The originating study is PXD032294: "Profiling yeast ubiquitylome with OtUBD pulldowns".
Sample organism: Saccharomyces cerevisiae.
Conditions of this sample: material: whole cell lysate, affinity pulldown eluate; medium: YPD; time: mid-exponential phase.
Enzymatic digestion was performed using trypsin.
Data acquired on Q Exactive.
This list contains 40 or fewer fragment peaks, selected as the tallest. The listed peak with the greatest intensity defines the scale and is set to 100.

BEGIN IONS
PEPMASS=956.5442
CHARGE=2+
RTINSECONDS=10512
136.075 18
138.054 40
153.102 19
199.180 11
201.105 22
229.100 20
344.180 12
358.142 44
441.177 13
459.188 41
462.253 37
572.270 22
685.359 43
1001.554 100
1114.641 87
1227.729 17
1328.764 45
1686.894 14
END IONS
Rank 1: IIPMETLIGNIAAILSDK
Assignment confidence: 90%
PTMs: none
Theoretical neutral mass: 1911.0751 Da
Matched intensity: 83%
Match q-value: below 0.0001
Observed mass: 1911.074 Da
Order not fixed by the main ion series: I1-E5, G9-I14, L15-K18
Assignments: 199.18 = a2, 201.11 = internal PM-CO, 229.10 = internal PM, 344.18 = internal ETL, 358.14 = internal PME, 459.19 = internal PMET, 462.25 = y4, 572.27 = internal PMETL, 685.36 = b6, 1001.55 = y10, 1114.64 = y11, 1227.73 = y12, 1328.76 = y13